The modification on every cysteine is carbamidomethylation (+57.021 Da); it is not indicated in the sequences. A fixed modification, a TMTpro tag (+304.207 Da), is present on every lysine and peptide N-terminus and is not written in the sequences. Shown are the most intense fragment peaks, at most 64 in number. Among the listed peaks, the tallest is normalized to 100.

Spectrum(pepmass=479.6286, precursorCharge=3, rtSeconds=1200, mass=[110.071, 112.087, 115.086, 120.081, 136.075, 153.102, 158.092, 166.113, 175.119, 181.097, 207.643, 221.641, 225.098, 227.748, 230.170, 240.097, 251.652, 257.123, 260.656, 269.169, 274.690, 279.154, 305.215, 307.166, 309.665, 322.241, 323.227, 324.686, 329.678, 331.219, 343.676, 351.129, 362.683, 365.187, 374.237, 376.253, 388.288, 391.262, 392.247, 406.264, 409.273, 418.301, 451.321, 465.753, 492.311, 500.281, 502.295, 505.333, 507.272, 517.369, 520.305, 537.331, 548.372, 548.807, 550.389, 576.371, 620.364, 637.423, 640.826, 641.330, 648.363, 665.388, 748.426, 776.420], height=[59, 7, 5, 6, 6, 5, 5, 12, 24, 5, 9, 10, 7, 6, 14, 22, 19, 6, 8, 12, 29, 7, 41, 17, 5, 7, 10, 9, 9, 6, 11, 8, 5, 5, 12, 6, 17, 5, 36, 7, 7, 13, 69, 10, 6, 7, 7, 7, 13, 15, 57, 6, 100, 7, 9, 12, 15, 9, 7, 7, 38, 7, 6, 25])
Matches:
#1 SQQQLPK 99%
Modifications: only the fixed ones | Error: -0.3 ppm | Intensity explained: 45% | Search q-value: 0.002 | Protein: CREB-regulated transcription coactivator 2 (CRTC2, Q53ET0) | Residues: 447-453 | Residues whose order the peaks leave open: none
Peak identities: 451.321 y_1; 548.372 y_2; 274.690 y_2²⁺; 392.247 b_1; 520.305 b_2; 648.363 b_3; 776.420 b_4; 502.295 b_2-H2O; 492.311 a_2; 620.364 a_3; 748.426 a_4; 305.215 whole tag

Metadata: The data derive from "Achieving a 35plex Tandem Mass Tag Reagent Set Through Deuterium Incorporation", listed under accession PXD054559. In terms of species, the sample is from Homo sapiens. Sample conditions: material: cells. Protein cleavage by trypsin. Acquired with HCD fragmentation.